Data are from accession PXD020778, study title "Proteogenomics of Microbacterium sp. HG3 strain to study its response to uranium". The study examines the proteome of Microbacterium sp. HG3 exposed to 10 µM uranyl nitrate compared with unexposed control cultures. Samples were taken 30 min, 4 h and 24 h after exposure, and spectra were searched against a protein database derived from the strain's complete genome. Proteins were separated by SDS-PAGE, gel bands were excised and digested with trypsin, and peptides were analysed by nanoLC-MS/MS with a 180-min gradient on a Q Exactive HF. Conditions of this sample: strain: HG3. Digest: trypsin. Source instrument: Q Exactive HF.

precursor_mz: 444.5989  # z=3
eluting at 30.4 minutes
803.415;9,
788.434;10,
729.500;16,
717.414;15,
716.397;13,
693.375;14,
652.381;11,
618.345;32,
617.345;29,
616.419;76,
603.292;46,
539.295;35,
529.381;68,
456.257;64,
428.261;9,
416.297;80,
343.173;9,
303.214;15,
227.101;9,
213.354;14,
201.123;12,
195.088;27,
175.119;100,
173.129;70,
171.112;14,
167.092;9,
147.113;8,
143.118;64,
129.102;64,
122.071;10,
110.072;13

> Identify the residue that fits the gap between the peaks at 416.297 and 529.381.
Difference 113.084, in line with leucine or isoleucine (L/I) (residue mass 113.084).

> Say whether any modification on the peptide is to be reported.
Yes, as follows: oxidation on M5.

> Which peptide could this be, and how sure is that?
GREIM[Oxidation]LSLLKR - 0.99

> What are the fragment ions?
173.129 = internal-LS-CO; 175.119 = y1+; 201.123 = internal-LS; 303.214 = y2+; 343.173 = b3+; 416.297 = y3+; 428.261 = a4+; 456.257 = b4+; 529.381 = y4+; 539.295 = b5-CH4SO+; 603.292 = b5+; 616.419 = y5+; 652.381 = b6-CH4SO+; 729.500 = y6+; 803.415 = b7+